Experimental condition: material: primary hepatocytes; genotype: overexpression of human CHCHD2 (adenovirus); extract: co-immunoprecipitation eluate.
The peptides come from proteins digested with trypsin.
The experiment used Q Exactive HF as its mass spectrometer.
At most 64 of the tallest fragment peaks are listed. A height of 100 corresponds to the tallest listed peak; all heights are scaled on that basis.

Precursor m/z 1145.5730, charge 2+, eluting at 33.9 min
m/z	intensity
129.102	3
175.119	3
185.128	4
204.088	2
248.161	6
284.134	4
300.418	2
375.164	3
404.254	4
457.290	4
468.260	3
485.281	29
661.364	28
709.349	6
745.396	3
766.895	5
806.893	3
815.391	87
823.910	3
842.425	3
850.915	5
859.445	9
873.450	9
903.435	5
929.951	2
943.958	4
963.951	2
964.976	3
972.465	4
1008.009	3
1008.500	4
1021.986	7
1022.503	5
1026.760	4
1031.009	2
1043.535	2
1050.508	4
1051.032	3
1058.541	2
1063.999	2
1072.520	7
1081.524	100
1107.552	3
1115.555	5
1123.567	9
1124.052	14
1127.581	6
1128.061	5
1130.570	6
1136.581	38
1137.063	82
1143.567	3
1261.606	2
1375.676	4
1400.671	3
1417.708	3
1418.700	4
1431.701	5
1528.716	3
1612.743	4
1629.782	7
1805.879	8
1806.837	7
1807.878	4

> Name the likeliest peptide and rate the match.
1) IASGRPYNPSMSRPDAWGVTK [98%]

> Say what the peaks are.
y1-18 (129.102); b2 (185.128); y2 (248.161); internal PYN (375.164); y4 (404.254); a5 (457.290); b5-17 (468.260); b5 (485.281); y6 (661.364); b13(2+) (709.349); b7 (745.396); b15-17(2+) (806.893); b15(2+) (815.391); b8-17 (842.425); b16(2+) (850.915); b8 (859.445); y8 (873.450); y16(2+) (903.435); b17(2+) (943.958); b18-17(2+) (963.951); b18(2+) (972.465); b19(2+) (1021.986); b10 (1043.535); b20-17(2+) (1063.999); b20(2+) (1072.520); parent-18(2+) (1136.581); parent-17(2+) (1137.063); b12 (1261.606); b13-17 (1400.671); b13 (1417.708); b13 isotope (1418.700); y13 (1431.701); y14-17 (1528.716); b15-17 (1612.743); b15 (1629.782); y16 (1805.879)

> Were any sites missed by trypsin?
There are none.

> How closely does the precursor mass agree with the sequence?
m/z calculated: 1145.5735. Resulting error: -0.4 ppm.

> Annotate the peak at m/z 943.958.
The signal at m/z 943.958 corresponds to b17(2+), namely the first 17 residues (IASGRPYNPSMSRPDAW), charge 2+.

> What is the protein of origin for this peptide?
Betaine--homocysteine S-methyltransferase 1 (Bhmt, O35490), residues 357 to 377.